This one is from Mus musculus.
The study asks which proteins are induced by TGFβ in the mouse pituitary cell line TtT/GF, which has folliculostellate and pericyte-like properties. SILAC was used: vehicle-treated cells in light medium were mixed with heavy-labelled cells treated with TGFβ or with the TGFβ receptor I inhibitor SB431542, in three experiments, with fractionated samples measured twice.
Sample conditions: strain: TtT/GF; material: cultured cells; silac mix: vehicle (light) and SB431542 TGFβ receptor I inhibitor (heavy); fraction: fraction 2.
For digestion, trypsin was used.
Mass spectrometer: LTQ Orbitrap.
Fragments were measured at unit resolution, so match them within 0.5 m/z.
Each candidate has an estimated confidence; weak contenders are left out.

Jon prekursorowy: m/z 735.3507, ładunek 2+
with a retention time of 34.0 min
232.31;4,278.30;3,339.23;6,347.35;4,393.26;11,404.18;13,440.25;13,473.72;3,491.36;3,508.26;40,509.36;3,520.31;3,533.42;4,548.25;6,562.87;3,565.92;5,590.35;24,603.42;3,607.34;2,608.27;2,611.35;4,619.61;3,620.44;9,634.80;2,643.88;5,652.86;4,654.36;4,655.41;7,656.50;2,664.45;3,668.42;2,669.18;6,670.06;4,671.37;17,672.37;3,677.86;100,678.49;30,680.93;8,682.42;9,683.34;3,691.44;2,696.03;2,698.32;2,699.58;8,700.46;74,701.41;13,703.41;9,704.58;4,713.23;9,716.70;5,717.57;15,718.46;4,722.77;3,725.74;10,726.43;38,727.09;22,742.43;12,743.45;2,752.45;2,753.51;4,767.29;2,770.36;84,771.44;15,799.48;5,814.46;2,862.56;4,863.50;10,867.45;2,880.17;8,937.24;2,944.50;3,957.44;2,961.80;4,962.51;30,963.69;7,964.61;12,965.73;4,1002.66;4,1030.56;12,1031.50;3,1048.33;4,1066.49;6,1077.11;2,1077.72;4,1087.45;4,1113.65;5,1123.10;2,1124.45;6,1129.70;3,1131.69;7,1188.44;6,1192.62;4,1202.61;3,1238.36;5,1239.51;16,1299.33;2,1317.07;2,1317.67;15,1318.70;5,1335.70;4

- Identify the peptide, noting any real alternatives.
  DR(+6.02)DDYVPYTGEK(+6.02), near certain

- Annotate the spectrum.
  {"278.30": "b2", "339.23": "y3", "393.26": "b3", "440.25": "y4", "491.36": "b4-NH3", "508.26": "b4", "509.36": "b4 isotope", "603.42": "y5", "654.36": "b5-NH3", "671.37": "b5", "672.37": "b5 isotope", "677.86": "y11 2+", "682.42": "y6-H2O", "700.46": "y6", "701.41": "y6 isotope", "726.43": "p-H2O 2+", "742.43": "a6", "752.45": "b6-H2O", "770.36": "b6", "771.44": "b6 isotope", "799.48": "y7", "867.45": "b7", "944.50": "y8-H2O", "962.51": "y8", "963.69": "y8 isotope", "1030.56": "b8", "1031.50": "b8 isotope", "1113.65": "b9-H2O", "1131.69": "b9", "1192.62": "y10", "1317.67": "b11", "1318.70": "b11 isotope"}